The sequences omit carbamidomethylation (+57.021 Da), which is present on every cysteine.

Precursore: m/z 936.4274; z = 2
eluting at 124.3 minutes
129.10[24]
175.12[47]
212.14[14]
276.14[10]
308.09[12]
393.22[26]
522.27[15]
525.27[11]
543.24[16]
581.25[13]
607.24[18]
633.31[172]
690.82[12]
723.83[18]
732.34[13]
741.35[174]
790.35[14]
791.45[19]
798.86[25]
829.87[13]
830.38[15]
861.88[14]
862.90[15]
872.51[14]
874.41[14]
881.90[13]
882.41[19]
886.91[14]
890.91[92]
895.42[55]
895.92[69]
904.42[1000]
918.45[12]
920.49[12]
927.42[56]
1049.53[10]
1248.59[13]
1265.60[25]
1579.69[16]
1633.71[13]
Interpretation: M(+15.99)KDTDSEEEIREAFR 99%
Modified residues: oxidation on M1 | Mass error: +1.9 ppm | Share of listed intensity explained: 80% | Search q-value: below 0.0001 | Observed mass: 1870.840 Da
Peak identities:
mz,ion
904.42,precursor-CH4SO^2
741.35,y12^2
633.31,y10^2
927.42,precursor-H2O^2
175.12,y1
393.22,y3
1265.60,y10
798.86,y13^2
791.45,y6
607.24,b5
1579.69,y13-NH3
543.24,b5-CH4SO
862.90,y14^2
522.27,y4
790.35,y13-NH3^2
212.14,b2-CH4SO
1248.59,y10-NH3
732.34,y12-H2O^2
690.82,y11^2
920.49,y7
525.27,y8^2
276.14,b2
1049.53,y8

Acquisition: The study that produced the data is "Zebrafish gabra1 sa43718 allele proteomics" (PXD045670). Source species: Danio rerio. The sample: material: whole brain homogenate. Protein cleavage by trypsin. MS used: Q Exactive.